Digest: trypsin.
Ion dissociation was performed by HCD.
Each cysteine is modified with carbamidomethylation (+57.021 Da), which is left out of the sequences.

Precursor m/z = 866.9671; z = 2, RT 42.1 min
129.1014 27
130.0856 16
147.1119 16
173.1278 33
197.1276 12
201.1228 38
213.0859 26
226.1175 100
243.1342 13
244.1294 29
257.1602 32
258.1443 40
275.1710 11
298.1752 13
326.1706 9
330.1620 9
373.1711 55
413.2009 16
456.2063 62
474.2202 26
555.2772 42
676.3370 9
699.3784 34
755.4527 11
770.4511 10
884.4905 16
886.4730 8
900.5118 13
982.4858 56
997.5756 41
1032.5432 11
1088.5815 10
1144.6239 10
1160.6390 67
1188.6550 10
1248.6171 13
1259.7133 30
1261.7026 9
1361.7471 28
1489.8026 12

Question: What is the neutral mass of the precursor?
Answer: 1731.920 Da = 2 × (m/z − 1.00728).

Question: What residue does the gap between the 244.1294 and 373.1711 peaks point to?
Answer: The difference is 129.0417, which corresponds to glutamate (E), residue mass 129.0426.

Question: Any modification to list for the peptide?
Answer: Yes, namely carbamylation on the N-terminus.

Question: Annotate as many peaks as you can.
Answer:
| m/z | ion |
|---|---|
| 147.1119 | y1 |
| 275.1710 | y2 |
| 755.4527 | y6 |
| 884.4905 | y7 |
| 997.5756 | y8 |
| 1160.6390 | y9 |
| 1259.7133 | y10 |
| 1489.8026 | y12 |
| 244.1294 | b2 |
| 373.1711 | b3 |
| 474.2202 | b4 |
| 1248.6171 | b10 |
| 129.1014 | y1-H2O |
| 130.0856 | y1-NH3 |
| 257.1602 | y2-H2O |
| 258.1443 | y2-NH3 |
| 226.1175 | b2-H2O |
| 456.2063 | b4-H2O |
| 555.2772 | b5-H2O |
| 173.1278 | int TV-CO |
| 201.1228 | int TV |
| 243.1342 | int LE |

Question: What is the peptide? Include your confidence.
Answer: [+43.0058]-SLETVYLERNPLQK
Conf.: 0.99

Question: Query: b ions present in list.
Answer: b2, b3, b4 and b10.